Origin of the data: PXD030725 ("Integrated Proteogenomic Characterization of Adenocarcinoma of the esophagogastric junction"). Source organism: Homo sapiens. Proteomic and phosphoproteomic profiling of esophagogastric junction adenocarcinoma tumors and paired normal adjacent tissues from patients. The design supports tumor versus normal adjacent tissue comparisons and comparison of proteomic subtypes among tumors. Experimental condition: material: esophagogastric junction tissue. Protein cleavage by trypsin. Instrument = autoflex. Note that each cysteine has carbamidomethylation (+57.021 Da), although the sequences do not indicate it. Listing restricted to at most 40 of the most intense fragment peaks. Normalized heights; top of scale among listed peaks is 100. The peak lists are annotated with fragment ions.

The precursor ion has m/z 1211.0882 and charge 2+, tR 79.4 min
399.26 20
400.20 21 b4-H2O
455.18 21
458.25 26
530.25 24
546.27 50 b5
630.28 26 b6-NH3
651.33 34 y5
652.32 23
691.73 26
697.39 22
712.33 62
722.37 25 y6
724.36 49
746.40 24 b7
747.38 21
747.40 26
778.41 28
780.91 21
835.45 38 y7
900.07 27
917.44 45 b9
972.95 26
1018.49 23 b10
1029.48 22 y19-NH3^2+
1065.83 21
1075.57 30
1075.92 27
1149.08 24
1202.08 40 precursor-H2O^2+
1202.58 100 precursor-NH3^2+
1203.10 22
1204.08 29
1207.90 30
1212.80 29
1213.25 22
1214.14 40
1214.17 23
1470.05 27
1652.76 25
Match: QFAAQTVGNTYGNFSLATMFPR (prob. 90%)
Molecular formula: C109H161N29O32S | Mass error: +1.5 ppm | Share of listed intensity explained: 37% | Bonds covered: 7 of 21 | Protein match: UBX domain-containing protein 4 (UBXN4, Q92575) | Neutral mass: 2420.162 Da